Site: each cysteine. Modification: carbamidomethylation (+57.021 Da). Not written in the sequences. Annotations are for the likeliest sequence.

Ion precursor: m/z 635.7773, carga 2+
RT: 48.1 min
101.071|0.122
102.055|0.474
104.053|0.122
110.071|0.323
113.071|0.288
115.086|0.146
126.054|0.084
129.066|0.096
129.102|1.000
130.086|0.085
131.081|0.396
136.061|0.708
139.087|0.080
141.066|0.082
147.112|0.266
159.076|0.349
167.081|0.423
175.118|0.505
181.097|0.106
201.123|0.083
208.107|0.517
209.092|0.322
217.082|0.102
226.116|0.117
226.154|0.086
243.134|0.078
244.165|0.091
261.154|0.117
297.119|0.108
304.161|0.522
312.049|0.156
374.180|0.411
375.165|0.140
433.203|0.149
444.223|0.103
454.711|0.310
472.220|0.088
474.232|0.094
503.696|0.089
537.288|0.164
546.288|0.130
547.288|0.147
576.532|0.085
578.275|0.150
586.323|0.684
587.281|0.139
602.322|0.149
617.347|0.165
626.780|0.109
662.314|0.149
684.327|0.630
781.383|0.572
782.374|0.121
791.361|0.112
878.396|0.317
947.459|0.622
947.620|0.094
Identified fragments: 175.12: y1; 304.16: y2; 433.20: y3; 587.28: y5; 684.33: y6; 781.38: y7; 226.12: b2; 947.46: y9-H3PO4; 474.23: y9-H3PO4^2; 208.11: b2-H2O; 209.09: b2-NH3; 101.07: a1; 102.06: imm. E
Suggested sequence: QPPS[+79.9663]PPGPEER 0.99
Modifications: phosphorylation on S4; Calculated monoisotopic mass: 1269.5391 Da; Mass error: +0.8 ppm; Cleavages seen: 7 of 10; Neutral mass: 1269.540 Da; Stretches of unproven order: Q1-P2, P3-S4, G7-P8

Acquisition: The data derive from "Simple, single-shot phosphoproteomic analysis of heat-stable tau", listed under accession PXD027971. Organisms in this study: Macaca mulatta and Rattus norvegicus. Heat-stable (boiled, high salt, beta-mercaptoethanol) brain lysate; DTT or TCEP reduction, iodoacetamide alkylation, trypsin digestion, C18 desalting; total or TiO2-enriched phosphopeptides; nanoAcquity C18 140 min gradient, Q Exactive Plus, top-20 DDA HCD. The sample: material: dorsolateral prefrontal cortex; time: 25.3 years of age; age group: aged; extract: heat-stable fraction, TiO2 phosphopeptide enrichment. Proteins were proteolysed with trypsin.